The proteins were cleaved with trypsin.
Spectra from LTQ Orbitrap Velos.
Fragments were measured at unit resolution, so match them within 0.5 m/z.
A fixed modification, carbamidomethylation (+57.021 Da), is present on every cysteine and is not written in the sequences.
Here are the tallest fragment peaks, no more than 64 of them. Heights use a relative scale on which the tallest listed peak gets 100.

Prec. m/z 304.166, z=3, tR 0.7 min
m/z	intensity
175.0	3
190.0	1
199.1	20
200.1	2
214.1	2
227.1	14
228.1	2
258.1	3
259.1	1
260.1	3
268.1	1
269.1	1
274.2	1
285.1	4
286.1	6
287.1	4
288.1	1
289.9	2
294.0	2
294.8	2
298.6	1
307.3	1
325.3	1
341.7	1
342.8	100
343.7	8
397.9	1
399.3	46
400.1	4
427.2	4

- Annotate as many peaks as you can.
  175.0	y1+
199.1	a2+
227.1	b2+
342.8	y5++
399.3	y6++
427.2	y3+

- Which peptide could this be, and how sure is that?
  LLAWHDR (0.98)

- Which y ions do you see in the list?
  y1, y3, y5 and y6.